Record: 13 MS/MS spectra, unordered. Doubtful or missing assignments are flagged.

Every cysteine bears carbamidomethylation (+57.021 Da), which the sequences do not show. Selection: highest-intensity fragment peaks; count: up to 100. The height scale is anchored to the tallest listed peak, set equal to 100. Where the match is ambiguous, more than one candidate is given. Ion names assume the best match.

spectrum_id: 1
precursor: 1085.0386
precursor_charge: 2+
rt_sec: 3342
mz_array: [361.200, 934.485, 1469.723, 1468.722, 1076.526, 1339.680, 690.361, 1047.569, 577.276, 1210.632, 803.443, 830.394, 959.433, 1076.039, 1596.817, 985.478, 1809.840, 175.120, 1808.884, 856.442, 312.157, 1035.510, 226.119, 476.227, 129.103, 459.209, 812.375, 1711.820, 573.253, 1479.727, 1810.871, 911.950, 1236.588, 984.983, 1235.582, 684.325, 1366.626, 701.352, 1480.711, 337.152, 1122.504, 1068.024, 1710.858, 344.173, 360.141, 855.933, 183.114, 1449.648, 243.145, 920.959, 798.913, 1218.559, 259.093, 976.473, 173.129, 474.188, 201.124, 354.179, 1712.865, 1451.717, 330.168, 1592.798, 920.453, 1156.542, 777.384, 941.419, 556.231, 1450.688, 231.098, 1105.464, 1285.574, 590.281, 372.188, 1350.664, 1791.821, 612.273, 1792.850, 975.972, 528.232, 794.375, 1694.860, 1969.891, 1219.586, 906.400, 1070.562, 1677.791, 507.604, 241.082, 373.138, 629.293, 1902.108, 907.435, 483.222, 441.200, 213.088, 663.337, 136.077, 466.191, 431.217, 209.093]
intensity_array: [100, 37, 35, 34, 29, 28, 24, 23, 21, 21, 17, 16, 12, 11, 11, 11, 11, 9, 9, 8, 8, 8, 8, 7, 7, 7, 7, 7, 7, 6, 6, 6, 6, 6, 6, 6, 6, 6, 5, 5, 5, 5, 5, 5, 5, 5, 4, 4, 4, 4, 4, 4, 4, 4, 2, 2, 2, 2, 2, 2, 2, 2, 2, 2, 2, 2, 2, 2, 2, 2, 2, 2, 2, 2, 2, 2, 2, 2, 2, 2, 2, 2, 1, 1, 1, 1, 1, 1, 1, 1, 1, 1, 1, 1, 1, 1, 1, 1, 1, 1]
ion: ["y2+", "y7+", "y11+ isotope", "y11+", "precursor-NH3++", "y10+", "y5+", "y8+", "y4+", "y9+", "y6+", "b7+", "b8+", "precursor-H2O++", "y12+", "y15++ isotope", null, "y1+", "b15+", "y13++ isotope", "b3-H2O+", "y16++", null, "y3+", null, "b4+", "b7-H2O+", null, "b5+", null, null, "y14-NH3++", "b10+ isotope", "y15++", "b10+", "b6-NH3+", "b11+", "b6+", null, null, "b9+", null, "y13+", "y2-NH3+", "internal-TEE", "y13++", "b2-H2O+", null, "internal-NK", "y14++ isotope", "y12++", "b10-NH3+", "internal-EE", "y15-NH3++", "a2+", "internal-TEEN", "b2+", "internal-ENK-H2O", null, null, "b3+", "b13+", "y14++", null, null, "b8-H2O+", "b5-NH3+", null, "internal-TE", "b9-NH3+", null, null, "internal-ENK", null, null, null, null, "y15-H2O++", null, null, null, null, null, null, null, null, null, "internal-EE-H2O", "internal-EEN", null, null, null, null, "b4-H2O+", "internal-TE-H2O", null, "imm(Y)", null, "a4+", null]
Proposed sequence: VTEENKEEYIMLLTDWR
Conf.: secure
Lower-ranked matches: none in contention
Monoisotopic mass: 2168.0460 Da

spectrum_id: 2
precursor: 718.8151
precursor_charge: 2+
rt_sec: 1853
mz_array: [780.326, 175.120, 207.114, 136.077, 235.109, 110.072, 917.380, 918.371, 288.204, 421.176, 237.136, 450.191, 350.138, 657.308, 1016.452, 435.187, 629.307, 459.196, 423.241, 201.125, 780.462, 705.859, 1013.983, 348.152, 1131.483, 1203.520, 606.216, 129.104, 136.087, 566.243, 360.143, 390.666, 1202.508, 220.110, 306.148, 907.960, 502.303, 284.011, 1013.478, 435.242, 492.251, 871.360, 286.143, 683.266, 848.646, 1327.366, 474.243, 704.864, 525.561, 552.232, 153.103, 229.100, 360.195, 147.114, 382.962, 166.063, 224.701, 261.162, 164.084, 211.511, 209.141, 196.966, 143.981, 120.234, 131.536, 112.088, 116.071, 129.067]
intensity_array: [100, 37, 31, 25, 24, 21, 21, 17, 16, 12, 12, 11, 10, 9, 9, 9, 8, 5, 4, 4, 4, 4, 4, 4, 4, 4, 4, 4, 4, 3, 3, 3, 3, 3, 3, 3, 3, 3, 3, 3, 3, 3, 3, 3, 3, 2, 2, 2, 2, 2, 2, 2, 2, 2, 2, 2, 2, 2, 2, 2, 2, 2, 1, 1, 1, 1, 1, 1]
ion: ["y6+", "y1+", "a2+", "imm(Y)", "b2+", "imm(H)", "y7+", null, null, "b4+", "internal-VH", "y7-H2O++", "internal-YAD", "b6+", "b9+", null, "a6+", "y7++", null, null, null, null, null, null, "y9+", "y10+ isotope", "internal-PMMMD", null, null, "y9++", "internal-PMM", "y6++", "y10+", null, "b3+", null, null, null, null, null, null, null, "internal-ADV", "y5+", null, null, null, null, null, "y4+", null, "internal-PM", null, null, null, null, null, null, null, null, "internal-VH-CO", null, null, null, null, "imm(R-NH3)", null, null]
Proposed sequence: AYADVHPMMMDR
Conf.: secure
Lower-ranked matches: none in contention
Monoisotopic mass: 1435.6047 Da

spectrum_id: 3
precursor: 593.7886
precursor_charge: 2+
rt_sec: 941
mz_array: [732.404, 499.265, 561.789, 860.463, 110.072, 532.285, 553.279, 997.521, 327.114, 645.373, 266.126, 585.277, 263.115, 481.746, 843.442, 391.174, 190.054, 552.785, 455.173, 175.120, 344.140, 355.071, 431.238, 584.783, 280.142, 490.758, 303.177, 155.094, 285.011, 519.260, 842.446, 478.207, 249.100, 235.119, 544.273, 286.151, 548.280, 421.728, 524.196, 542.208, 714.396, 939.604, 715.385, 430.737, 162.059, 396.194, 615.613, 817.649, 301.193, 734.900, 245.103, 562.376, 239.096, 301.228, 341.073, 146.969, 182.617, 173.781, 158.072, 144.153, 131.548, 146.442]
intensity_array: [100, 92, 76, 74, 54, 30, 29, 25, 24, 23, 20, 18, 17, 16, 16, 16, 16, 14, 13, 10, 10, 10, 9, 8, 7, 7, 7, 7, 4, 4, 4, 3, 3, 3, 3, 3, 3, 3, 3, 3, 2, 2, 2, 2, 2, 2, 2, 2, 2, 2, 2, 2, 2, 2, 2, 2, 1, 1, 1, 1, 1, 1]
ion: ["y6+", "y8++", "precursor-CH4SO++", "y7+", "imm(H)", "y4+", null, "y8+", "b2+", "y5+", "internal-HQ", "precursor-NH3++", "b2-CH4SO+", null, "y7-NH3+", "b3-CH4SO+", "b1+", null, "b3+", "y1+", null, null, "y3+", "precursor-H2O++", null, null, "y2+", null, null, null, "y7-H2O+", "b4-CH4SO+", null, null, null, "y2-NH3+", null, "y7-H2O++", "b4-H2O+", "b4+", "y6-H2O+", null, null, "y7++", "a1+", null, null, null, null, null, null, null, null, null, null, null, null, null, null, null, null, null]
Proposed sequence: [+42.0106]-M[+15.9949]HQSLTQQR
Conf.: secure
Lower-ranked matches: none in contention
Monoisotopic mass: 1185.5561 Da

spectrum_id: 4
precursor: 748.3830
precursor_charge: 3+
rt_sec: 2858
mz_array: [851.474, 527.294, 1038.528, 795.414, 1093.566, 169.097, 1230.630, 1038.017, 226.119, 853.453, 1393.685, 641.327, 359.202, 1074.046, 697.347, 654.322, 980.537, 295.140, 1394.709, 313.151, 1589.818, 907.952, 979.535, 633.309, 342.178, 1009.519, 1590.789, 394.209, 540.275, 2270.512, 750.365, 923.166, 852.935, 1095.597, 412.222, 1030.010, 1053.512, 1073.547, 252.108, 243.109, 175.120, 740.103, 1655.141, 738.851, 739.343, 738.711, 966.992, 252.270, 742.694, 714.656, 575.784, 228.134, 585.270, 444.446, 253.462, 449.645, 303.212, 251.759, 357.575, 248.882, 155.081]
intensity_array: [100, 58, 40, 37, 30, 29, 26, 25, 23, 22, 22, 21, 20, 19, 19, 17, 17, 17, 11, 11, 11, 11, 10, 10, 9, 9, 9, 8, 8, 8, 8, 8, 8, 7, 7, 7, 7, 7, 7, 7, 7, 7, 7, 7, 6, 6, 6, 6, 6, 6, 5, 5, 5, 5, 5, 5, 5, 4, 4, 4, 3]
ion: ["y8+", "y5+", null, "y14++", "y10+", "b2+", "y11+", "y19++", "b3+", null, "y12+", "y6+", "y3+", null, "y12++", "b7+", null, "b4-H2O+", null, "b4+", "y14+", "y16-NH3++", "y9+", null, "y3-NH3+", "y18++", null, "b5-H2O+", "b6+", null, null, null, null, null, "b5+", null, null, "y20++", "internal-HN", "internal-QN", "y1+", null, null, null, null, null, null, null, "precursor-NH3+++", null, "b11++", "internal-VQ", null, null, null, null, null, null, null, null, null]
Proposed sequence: PAGSVQNPVYHNQPLNPAPSR
Conf.: secure
Lower-ranked matches: none in contention
Monoisotopic mass: 2242.1243 Da

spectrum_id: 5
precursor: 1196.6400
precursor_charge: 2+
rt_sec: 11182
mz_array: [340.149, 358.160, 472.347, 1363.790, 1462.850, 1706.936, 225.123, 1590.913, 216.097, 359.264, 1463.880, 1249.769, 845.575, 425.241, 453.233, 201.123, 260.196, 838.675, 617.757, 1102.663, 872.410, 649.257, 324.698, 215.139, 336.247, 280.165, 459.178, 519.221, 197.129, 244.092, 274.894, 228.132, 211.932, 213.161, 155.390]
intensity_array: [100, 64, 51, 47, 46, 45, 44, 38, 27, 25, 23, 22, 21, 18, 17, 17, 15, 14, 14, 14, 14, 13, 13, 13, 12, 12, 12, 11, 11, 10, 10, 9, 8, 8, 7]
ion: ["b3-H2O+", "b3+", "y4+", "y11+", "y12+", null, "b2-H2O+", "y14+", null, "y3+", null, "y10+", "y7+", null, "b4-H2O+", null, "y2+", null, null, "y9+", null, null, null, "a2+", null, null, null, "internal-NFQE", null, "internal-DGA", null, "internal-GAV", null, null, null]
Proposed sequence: ELDIN[+0.9840]TDGAVNFQEFLILVIK
Conf.: favoured
Lower-ranked matches: ELDINTDGAVNFQEFLILVIK at M+1, outside chance
The 1 Da shift has two readings: isotope or deamidation.

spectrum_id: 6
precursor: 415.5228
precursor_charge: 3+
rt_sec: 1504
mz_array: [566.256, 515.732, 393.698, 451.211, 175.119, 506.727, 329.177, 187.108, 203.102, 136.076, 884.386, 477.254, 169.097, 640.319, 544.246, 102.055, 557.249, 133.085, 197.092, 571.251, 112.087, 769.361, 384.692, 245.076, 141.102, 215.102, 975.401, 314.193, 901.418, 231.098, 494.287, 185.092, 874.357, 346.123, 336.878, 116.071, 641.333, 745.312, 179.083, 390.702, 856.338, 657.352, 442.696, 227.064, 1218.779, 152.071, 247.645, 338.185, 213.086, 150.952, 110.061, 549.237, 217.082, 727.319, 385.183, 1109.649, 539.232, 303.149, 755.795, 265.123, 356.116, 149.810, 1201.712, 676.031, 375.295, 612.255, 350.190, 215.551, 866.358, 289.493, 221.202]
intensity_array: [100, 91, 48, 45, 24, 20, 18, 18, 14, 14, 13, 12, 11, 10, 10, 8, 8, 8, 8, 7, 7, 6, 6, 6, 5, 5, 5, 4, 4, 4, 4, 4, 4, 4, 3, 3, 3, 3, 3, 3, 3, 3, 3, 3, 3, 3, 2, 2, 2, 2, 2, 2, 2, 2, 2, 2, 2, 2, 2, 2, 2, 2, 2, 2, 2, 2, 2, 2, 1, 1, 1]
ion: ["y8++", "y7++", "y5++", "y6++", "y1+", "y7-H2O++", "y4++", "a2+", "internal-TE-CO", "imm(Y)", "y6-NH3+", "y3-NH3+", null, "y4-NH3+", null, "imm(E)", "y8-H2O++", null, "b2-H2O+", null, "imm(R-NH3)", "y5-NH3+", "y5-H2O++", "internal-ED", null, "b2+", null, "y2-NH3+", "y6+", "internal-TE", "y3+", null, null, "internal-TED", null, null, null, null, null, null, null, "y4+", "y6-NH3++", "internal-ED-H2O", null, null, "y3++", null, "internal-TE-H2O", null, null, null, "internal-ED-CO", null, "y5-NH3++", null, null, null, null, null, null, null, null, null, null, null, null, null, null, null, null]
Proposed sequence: [+42.0106]-ATEDEYYRR
Conf.: secure
Lower-ranked matches: none in contention
Monoisotopic mass: 1243.5469 Da

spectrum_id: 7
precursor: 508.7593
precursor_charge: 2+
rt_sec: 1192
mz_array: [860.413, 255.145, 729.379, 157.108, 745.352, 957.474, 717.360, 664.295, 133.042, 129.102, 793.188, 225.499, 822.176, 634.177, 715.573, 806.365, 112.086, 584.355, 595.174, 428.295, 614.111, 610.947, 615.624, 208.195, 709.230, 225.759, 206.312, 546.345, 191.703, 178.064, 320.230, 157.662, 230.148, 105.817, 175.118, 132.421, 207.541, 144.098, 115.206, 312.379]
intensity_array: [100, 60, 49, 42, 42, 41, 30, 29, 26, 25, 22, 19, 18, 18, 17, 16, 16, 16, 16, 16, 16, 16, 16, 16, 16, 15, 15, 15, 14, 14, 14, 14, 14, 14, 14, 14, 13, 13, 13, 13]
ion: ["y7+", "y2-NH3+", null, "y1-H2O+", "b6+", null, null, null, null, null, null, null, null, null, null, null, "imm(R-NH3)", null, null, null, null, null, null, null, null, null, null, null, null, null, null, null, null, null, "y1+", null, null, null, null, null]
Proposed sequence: RDMVGWPR
Conf.: uncertain
Lower-ranked matches: RHQGEHPR, outside chance
The fragments do not clearly separate these candidates.

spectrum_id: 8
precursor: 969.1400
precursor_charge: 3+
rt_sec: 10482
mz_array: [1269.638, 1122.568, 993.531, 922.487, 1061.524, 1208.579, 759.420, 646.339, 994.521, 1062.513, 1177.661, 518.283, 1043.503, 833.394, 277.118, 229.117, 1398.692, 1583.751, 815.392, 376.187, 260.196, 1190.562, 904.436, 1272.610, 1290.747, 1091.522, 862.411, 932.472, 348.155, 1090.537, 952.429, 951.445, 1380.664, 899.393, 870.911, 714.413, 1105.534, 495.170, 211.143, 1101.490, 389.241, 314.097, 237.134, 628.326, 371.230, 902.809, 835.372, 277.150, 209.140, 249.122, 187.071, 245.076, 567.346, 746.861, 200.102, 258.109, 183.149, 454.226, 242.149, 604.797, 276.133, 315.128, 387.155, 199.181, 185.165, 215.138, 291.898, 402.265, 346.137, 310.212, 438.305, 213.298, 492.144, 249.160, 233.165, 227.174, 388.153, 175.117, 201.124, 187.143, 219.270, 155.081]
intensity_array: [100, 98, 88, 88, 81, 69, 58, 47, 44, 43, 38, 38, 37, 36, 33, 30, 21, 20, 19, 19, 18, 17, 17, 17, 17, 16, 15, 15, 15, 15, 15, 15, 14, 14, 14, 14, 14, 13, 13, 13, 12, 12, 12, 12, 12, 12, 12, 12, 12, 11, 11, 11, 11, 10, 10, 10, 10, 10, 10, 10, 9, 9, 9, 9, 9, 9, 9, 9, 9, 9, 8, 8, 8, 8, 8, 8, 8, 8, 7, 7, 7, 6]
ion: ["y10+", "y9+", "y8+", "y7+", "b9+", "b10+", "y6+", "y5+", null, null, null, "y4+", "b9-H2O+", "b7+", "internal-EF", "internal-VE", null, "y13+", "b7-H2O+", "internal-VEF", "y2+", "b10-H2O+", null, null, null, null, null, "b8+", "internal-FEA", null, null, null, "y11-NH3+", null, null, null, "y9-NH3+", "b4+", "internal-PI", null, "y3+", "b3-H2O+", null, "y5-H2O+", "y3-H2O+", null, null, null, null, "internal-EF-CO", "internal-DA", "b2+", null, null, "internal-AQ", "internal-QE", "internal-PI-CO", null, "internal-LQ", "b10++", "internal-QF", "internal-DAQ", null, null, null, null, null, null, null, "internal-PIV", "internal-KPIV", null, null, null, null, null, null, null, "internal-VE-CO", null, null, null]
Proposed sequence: EDSYKPIVEFIDAQFEAYLQEELK at M+1
Conf.: uncertain
Lower-ranked matches: EDSYKPIVEFIDAQ[+0.9840]FEAYLQEELK, outside chance
The 1 Da shift has two readings: isotope or deamidation.

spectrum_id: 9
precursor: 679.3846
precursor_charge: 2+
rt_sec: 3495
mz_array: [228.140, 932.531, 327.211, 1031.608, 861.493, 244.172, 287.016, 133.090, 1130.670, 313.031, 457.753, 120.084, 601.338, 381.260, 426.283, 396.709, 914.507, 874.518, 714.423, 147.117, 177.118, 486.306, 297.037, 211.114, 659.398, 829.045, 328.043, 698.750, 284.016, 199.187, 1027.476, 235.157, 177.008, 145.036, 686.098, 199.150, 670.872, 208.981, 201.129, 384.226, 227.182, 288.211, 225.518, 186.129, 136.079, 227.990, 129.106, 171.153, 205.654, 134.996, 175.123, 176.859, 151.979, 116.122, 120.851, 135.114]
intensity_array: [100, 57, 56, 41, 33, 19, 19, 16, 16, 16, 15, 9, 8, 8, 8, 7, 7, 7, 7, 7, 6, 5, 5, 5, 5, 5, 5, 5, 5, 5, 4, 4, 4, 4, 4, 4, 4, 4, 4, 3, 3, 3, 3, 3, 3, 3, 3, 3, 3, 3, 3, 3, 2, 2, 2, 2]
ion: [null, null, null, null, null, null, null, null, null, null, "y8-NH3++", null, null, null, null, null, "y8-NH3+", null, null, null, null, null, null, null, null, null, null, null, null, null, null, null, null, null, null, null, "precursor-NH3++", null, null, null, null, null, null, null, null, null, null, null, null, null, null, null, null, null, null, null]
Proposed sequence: LN[+0.9840]VVAFLNELPK
Conf.: uncertain
Lower-ranked matches: LNVVAFLN[+0.9840]ELPK, outside chance
These differ only in where the modification sits.

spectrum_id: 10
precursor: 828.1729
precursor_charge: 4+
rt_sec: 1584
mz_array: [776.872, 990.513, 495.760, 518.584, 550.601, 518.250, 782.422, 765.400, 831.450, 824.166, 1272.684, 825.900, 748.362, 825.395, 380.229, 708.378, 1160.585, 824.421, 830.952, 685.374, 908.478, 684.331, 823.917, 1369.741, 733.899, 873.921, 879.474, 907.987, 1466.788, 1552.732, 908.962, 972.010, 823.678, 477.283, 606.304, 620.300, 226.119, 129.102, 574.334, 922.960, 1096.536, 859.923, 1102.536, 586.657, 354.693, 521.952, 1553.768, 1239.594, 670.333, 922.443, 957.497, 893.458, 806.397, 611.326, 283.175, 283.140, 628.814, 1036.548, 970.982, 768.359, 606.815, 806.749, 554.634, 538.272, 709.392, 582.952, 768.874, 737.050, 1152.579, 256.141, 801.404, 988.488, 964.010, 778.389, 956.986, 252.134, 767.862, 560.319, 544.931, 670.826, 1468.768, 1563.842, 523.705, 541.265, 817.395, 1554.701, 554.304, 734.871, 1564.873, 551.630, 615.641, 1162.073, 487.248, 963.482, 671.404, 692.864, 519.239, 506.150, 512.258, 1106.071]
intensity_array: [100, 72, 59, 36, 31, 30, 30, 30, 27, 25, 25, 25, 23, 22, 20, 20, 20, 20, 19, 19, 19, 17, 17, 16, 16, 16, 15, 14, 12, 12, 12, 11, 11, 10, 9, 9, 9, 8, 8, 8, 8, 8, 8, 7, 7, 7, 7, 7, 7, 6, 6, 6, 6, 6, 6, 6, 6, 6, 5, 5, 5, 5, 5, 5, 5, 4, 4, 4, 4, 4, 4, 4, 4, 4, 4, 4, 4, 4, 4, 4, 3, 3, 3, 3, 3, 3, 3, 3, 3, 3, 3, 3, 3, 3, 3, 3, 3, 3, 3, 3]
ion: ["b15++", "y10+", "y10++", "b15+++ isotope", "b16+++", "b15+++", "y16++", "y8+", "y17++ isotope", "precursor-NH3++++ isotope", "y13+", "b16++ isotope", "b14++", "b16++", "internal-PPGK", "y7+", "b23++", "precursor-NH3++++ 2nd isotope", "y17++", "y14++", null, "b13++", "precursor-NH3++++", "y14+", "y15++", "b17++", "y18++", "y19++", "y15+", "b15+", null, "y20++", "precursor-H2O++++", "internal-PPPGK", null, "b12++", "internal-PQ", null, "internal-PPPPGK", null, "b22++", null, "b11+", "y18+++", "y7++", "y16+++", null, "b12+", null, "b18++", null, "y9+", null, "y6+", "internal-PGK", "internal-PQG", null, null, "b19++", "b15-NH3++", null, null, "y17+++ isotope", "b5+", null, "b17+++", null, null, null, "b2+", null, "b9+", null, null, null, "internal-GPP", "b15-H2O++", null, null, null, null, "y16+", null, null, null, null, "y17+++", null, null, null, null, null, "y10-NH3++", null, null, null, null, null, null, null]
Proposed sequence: [+42.0106]-GRPQGPPQQGGHQQGPPPPPPGKPQGPPPQGGR
Conf.: secure
Lower-ranked matches: none in contention
Monoisotopic mass: 3308.6664 Da

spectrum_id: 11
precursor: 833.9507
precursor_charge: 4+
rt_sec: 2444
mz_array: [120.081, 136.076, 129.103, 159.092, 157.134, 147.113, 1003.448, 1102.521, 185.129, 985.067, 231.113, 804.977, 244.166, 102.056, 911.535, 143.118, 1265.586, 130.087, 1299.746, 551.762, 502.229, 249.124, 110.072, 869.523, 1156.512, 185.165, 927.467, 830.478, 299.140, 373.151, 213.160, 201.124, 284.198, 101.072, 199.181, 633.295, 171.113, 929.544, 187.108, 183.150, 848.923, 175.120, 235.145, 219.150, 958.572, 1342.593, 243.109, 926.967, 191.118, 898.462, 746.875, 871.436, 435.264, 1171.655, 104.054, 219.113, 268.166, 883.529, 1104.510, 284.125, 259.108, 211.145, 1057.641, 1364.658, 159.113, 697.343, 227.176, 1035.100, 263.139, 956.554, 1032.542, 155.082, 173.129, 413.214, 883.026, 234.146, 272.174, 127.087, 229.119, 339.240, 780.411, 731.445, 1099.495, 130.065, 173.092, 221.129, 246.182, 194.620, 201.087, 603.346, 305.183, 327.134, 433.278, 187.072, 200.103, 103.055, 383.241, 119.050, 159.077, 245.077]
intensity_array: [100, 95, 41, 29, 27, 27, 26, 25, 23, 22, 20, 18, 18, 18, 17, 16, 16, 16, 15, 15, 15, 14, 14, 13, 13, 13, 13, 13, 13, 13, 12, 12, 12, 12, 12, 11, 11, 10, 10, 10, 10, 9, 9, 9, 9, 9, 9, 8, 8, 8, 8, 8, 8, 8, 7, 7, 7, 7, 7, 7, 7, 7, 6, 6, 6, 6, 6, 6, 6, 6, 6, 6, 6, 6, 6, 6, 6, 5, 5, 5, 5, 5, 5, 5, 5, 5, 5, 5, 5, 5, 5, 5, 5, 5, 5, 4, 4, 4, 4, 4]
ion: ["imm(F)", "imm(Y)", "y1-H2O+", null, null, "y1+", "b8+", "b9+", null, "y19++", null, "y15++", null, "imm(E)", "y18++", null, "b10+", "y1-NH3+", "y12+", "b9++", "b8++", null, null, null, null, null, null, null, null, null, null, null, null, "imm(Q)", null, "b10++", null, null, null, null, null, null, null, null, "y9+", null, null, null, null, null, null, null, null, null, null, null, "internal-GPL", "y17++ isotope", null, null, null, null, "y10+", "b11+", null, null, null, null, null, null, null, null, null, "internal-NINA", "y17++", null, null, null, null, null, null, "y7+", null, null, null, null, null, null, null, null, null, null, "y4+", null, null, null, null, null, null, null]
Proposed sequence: NPREDYLDVYVFGVGPLVNQVNINALASKK
Conf.: probable
Lower-ranked matches: none in contention
Monoisotopic mass: 3331.7565 Da

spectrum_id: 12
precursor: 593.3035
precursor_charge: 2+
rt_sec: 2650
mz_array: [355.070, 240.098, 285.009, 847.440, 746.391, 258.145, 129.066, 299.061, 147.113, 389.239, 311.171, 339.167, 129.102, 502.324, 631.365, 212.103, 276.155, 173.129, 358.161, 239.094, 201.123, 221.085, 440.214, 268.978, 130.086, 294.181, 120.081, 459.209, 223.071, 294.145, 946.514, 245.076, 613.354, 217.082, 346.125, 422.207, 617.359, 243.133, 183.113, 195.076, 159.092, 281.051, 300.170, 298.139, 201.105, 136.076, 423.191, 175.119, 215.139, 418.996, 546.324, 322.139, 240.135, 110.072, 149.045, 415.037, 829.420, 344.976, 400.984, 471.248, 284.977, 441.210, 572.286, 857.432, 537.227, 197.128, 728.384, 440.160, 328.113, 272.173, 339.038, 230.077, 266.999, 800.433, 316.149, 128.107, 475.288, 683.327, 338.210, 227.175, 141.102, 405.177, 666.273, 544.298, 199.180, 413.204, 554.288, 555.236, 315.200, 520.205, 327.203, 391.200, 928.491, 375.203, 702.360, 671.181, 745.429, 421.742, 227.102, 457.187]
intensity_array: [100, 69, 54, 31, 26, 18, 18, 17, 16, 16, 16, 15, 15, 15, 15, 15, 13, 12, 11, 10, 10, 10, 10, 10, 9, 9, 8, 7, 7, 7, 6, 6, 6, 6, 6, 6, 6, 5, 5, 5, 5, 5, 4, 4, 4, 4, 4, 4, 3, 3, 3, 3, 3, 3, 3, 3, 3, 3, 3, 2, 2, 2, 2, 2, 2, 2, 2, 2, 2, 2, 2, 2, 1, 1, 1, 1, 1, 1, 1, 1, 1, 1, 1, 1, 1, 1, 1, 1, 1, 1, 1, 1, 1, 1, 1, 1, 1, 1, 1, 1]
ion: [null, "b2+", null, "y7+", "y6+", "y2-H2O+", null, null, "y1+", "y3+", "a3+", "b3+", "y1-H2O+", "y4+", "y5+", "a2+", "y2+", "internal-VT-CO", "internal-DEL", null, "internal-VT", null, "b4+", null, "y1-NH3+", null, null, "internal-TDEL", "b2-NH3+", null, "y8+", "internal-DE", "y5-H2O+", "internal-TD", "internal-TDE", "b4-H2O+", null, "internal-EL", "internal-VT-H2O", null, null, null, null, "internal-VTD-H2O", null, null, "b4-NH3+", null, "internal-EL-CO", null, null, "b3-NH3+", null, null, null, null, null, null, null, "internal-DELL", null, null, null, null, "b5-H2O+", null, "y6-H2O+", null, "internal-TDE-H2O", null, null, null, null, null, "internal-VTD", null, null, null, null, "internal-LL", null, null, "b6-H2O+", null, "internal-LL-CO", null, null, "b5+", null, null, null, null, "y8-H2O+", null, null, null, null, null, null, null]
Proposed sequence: [-17.0265]-QQVTDELLEK
Conf.: secure
Lower-ranked matches: none in contention
Monoisotopic mass: 1184.5925 Da

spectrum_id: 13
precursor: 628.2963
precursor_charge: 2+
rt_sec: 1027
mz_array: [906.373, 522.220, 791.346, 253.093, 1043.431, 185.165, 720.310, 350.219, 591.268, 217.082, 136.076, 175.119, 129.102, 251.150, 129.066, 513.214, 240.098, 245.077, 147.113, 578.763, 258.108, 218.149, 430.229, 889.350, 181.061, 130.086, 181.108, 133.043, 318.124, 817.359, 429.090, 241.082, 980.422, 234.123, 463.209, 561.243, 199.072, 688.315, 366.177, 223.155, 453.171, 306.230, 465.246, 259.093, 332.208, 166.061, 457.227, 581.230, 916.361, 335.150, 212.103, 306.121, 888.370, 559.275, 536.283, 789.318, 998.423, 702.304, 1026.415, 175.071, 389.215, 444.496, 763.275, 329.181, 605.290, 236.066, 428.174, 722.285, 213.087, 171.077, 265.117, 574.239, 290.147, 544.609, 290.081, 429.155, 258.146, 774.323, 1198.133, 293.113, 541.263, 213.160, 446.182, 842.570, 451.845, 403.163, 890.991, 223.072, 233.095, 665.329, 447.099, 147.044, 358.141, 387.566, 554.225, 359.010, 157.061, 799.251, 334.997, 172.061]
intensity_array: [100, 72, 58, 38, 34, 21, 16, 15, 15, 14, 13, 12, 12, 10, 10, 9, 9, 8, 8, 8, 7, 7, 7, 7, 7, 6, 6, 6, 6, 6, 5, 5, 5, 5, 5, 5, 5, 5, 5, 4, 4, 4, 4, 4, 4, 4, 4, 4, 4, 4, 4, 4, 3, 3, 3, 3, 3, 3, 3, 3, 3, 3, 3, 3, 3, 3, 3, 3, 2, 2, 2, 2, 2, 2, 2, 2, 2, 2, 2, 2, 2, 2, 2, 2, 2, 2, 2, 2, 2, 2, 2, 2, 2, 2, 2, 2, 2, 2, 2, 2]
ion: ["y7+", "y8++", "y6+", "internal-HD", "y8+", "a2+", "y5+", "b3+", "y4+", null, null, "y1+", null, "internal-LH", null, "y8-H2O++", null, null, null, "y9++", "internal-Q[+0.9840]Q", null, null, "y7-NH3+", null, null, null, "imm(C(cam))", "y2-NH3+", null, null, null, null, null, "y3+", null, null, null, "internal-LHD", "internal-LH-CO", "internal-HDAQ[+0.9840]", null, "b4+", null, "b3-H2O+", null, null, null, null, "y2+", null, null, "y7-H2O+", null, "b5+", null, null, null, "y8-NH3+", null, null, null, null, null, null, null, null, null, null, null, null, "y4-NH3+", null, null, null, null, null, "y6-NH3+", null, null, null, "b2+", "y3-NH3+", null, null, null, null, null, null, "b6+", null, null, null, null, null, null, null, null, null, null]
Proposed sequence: VLHDAQ[+0.9840]QQCR
Conf.: secure
Lower-ranked matches: none in contention
Monoisotopic mass: 1254.5775 Da

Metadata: Organism(s): Homo sapiens. Digestion of the proteins employed trypsin. The data were collected using HCD fragmentation.